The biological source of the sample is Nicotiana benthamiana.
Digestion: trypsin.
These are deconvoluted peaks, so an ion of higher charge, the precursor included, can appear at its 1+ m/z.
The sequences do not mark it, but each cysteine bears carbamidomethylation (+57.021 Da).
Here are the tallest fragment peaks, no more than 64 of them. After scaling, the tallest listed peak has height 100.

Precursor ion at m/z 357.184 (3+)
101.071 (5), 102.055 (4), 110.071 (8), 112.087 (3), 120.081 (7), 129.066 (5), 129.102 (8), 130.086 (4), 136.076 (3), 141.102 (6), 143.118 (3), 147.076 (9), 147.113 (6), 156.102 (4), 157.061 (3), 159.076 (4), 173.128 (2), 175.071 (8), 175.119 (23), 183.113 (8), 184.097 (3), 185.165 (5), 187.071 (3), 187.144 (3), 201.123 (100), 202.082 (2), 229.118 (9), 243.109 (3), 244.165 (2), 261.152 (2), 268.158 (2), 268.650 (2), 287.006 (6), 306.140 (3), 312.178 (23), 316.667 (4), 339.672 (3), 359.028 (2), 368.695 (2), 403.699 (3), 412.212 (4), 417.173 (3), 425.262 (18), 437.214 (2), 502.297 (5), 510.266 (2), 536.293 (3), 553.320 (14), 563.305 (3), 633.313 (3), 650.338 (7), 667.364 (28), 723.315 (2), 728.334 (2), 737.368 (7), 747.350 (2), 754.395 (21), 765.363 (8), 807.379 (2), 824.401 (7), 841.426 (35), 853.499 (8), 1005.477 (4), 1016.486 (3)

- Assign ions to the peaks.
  {"y1 +R": 175.12, "y2 +H": 312.18, "y3 +L": 425.26, "y4 +Q": 553.32, "y5 +N": 667.36, "y6 +S": 754.40, "y7 +S": 841.43, "b2 +DL": 229.12, "y4-NH3": 536.29, "y4-NH3++": 268.65, "y5-NH3": 650.34, "y6-NH3": 737.37, "y6-H2O++": 368.70, "y7-NH3": 824.40, "y7-H2O++": 412.21, "a2": 201.12, "internal SS-CO": 147.08, "internal SS-H2O": 157.06, "internal SS": 175.07, "internal SN": 202.08, "internal NQ": 243.11, "internal SSNQ": 417.17, "imm. Q": 101.07, "imm. H": 110.07, "imm. R-NH3": 112.09}

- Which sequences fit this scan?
  DLSSNQLHR (confidence 99%)

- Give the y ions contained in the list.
  y1, y2, y3, y4, y5, y6 and y7.